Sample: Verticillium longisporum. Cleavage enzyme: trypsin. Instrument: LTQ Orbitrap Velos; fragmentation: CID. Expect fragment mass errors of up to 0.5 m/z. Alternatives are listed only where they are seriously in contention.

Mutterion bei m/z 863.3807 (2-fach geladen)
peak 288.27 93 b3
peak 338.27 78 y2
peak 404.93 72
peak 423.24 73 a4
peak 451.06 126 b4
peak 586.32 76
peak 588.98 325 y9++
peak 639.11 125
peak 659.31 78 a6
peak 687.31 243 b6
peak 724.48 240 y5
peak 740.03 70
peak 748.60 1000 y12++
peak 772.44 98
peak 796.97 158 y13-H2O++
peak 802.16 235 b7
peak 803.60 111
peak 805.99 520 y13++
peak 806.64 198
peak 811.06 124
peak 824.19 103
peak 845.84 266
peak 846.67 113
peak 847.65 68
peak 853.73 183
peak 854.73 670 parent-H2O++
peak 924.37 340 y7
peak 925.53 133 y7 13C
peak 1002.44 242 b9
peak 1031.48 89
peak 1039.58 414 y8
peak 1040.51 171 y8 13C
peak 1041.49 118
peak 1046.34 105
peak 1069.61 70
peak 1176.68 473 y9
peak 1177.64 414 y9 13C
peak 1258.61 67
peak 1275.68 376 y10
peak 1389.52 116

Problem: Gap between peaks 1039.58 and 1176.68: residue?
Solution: The spacing of 137.10 matches histidine (H), whose residue mass is 137.06.

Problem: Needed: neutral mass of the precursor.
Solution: M = (m/z − 1.00728) × 2 = 1724.747 Da.

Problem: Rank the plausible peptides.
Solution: DDGYVHDAEC(+57.02)LIYR (99%)

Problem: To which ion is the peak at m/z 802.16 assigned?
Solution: m/z 802.16 is labelled b7, which refers to the first 7 residues (DDGYVHD), charge 1+.

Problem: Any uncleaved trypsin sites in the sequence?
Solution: No missed sites.

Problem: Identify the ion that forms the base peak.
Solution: Ion y12++ is the peak at m/z 748.60: the last 12 residues (GYVHDAECLIYR), charge 2+.